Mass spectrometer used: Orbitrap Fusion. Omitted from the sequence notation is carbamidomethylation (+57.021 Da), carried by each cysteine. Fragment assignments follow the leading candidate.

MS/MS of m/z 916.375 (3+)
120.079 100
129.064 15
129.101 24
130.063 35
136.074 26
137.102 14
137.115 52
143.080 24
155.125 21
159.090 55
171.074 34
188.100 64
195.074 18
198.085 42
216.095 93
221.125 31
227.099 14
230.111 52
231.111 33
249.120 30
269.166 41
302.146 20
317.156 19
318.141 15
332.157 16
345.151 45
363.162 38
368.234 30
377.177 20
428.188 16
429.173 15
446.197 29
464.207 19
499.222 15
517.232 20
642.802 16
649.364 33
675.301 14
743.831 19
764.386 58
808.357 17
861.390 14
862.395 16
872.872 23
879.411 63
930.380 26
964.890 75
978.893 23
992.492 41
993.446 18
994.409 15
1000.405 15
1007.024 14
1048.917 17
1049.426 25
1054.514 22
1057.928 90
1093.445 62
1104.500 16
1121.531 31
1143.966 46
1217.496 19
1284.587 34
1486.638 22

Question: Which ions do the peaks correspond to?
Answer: imm F at 120.079, imm Y at 136.074, y1-H2O at 137.115, y1 at 155.125, imm W at 159.090, a2 at 188.100, b2-H2O at 198.085, b2 at 216.095, internal TF-CO at 221.125, internal TF-H2O at 231.111, internal TF at 249.120, y2 at 269.166, b3-H2O at 345.151, b3 at 363.162, y3 at 368.234, b4-H2O at 446.197, b4 at 464.207, b5-H2O at 517.232, y10^2 at 642.802, y5 at 649.364, y12^2 at 743.831, y6 at 764.386, y13^2 at 808.357, y7-H2O at 861.390, y7-NH3 at 862.395, y14^2 at 872.872, y7 at 879.411, y15^2 at 930.380, y16-H3PO4^2 at 964.890, y8 at 992.492, y17-H3PO4^2 at 1057.928, y18-H3PO4^2 at 1093.445, y9-NH3 at 1104.500, y9 at 1121.531, y19-H3PO4^2 at 1143.966, y20-H3PO4^2 at 1217.496, y10 at 1284.587, y12 at 1486.638

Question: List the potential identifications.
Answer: NTFTAWS[Phospho]DEESDYEIDDR[Label:13C(6)15N(4)]DVNK[Label:13C(6)15N(2)]
Estimated confidence: 99%